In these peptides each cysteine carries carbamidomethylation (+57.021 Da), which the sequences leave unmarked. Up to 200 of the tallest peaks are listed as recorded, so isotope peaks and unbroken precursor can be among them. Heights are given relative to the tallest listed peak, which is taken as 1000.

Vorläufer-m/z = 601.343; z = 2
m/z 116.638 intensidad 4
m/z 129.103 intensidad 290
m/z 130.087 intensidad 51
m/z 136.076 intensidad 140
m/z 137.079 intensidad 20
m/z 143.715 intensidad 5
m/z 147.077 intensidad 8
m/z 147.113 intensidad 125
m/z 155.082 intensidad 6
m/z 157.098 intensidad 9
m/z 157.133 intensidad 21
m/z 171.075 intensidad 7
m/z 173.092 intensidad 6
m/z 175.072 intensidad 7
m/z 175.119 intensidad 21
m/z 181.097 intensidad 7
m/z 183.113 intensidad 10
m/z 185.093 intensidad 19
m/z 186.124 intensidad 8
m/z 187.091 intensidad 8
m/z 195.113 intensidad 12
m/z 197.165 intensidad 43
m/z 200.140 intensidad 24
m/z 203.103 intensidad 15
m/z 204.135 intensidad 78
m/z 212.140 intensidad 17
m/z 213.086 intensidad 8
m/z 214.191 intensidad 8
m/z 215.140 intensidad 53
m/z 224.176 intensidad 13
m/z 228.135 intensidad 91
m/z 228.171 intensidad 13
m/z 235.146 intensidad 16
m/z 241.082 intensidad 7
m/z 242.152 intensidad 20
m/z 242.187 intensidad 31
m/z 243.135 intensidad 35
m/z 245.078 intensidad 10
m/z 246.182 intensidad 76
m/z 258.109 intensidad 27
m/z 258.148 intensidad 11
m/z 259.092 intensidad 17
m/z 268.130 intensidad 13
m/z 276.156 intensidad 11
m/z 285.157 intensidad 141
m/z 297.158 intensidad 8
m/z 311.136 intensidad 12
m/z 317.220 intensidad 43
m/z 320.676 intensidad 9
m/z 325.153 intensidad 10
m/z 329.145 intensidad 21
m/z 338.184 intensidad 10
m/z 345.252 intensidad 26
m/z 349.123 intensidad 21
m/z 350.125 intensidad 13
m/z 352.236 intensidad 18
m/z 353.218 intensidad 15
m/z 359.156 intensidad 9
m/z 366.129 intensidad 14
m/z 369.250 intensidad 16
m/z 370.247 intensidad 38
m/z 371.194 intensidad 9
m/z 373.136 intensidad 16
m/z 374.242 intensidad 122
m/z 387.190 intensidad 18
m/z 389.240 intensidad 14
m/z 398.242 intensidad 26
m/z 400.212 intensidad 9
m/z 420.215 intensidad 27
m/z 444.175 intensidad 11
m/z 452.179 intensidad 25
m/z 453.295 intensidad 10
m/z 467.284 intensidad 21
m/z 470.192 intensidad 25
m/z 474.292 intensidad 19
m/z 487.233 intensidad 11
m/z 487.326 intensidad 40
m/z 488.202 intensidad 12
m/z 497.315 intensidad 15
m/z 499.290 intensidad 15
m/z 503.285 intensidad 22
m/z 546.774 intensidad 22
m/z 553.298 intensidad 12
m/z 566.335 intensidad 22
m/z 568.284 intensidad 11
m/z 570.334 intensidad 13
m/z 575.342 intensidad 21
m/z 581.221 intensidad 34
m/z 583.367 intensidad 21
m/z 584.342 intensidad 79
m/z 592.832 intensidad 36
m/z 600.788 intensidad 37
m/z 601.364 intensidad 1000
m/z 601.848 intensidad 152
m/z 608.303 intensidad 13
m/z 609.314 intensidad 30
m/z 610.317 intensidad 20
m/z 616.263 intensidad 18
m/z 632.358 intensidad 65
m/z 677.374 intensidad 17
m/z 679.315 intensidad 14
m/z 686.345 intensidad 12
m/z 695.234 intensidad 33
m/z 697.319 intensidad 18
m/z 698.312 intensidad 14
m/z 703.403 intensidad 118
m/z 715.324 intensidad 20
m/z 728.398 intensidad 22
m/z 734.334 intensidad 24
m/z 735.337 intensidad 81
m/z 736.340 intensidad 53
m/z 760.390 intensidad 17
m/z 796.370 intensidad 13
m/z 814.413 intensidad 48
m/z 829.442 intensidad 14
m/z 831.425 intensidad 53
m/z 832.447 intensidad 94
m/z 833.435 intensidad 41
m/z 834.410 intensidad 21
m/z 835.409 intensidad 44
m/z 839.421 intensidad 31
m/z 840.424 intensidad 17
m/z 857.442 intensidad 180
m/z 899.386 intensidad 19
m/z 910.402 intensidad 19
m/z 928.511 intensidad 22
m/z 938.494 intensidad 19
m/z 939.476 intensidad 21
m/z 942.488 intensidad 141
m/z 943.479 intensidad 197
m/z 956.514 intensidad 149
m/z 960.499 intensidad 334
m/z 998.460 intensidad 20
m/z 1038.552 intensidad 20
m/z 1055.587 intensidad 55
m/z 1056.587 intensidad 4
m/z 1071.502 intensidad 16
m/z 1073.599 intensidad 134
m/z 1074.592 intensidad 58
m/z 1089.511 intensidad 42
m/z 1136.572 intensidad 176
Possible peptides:
1. KIQEAGTEVVK (0.99)
Theoretical neutral mass: 1200.6714 Da
Backbone bonds with an ion: 10 of 10
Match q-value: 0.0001
Stretches of unproven order: none
Ions assigned:
129.103	y1-H2O
130.087	y1-NH3
147.113	y1
214.191	a2
224.176	b2-H2O
228.171	y2-H2O
242.152	internal IQ
242.187	b2
246.182	y2
258.109	internal QE
311.136	internal QEA-H2O
329.145	internal QEA
345.252	y3
352.236	b3-H2O
353.218	b3-NH3
359.156	internal EAGT
370.247	b3
371.194	internal IQE
387.190	internal GTEV
420.215	b8-H2O 2+
474.292	y4
499.290	b4
553.298	b5-NH3
570.334	b5
575.342	y5
592.832	p-NH3 2+
632.358	y6
703.403	y7
728.398	b7
829.442	a8
832.447	y8
839.421	b8-H2O
840.424	b8-H2O iso1
857.442	b8
928.511	a9
938.494	b9-H2O
939.476	b9-NH3
942.488	y9-H2O
943.479	y9-NH3
956.514	b9
960.499	y9
1038.552	b10-NH3
1055.587	b10
1056.587	b10 iso1
1073.599	y10
Likely interfering peptide: IEEAQENIEK (2+, m/z 601.80): b2 243.135, y2 276.156, y3 389.240, y4 503.285, y6 760.390, y7 831.425, y9 1089.511

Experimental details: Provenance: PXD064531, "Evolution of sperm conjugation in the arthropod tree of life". Experimental condition: organism: Cuerna striata; material: spermatostyles (pooled from several males); extract: SDS-PAGE gel slice, in-gel tryptic digest; fraction: gel slice 3. The sample was digested using trypsin. Spectra from Orbitrap Fusion Lumos.